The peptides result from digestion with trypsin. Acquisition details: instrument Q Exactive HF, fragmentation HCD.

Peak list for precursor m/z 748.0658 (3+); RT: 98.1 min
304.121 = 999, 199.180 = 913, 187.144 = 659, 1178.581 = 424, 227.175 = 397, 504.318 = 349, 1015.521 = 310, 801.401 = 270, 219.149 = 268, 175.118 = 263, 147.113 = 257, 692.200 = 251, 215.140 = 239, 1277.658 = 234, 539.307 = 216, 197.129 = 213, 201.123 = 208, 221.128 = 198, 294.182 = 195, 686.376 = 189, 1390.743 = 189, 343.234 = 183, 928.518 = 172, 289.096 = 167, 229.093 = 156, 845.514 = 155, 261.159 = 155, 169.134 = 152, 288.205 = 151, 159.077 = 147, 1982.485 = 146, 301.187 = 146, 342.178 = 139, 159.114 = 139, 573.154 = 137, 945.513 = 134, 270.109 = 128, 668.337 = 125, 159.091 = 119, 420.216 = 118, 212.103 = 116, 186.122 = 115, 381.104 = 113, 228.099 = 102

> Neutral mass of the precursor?
2241.176 Da = 3 × (m/z − 1.00728).

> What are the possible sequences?
* LLAGEGPDVLVYTLDFGGHLR (very strong)

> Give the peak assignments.
175.118: y1, 199.180: a2, 227.175: b2, 270.109: internal GPD, 288.205: y2, 539.307: y5, 686.376: y6, 801.401: y7, 1015.521: y9, 1178.581: y10, 1277.658: y11, 1390.743: y12